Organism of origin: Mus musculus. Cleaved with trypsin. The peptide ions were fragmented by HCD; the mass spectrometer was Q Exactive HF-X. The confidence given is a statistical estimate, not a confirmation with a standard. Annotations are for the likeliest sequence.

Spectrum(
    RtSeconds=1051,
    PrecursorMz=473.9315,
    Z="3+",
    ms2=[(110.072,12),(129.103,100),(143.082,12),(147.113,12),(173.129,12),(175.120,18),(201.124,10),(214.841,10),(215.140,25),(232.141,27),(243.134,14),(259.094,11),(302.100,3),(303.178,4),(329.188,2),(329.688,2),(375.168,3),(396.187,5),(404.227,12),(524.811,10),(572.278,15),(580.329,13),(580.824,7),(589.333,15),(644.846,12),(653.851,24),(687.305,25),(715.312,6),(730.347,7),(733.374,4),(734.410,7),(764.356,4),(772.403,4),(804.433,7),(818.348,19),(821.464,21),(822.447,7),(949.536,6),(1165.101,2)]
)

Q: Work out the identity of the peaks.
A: 175.120: y1 +R, 303.178: y2 +Q, 404.227: y3 +T, 734.410: y6 +TTK, 949.536: y8 +KS, 524.811: y9++ +V, 589.333: y10++ +E, 653.851: y11++ +E, 243.134: b2 +IE, 804.433: y7-NH3, 580.329: y10-H2O++, 580.824: y10-NH3++, 644.846: y11-H2O++, 215.140: a2

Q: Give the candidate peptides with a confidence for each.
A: IEEVKSTTKTQR
How sure: 0.99
Likely also present: KMDGAPDGR, 2+, precursor 473.72. Ions: 232.141: y2, 375.168: b3, 572.278: y6, 687.305: y7, 715.312: b7, 818.348: y8